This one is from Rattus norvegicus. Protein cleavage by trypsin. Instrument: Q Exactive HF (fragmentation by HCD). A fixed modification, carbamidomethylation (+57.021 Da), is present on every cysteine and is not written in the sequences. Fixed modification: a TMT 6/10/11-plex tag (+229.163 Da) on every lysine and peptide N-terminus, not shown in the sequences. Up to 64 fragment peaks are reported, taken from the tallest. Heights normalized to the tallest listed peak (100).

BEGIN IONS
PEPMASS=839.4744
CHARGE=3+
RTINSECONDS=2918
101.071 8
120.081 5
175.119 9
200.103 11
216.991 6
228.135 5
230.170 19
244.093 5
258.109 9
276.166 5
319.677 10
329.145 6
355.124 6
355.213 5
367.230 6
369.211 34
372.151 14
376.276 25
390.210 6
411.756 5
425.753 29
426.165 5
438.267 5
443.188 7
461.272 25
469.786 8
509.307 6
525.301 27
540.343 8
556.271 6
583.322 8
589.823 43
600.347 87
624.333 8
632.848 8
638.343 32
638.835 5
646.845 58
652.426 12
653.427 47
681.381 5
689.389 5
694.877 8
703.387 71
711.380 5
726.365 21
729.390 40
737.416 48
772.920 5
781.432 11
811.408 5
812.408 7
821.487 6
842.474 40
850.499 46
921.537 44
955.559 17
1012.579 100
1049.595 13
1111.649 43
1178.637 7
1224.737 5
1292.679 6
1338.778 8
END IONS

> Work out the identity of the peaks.
mz,ion
175.119,y1 +R
276.166,y2 +T
390.210,y3 +N
600.347,y5 +PI
729.390,y6 +E
842.474,y7 +L
955.559,y8 +L
1012.579,y9 +G
1111.649,y10 +V
1224.737,y11 +L
1338.778,y12 +N
367.230,b1 +H
438.267,b2 +A
509.307,b3 +A
638.343,b4 +E
319.677,b4 2+
737.416,b5 +V
369.211,b5 2+
850.499,b6 +L
425.753,b6 2+
921.537,b7 +A
461.272,b7 2+
1049.595,b8 +Q
525.301,b8 2+
1178.637,b9 +E
589.823,b9 2+
1292.679,b10 +N
646.845,b10 2+
703.387,b11 2+ +L
781.432,b13 2+ +VG
583.322,y5-NH3
711.380,y6-H2O
694.877,b11-NH3 2+
772.920,b13-NH3 2+
200.103,internal AQ
228.135,internal NL
244.093,internal EN
258.109,internal QE
329.145,internal AQE
372.151,internal QEN
443.188,internal AQEN
101.071,Imm-Q
230.170,cleaved tag

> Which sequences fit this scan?
HAAEVLAQENLVGLLEPINTR 0.99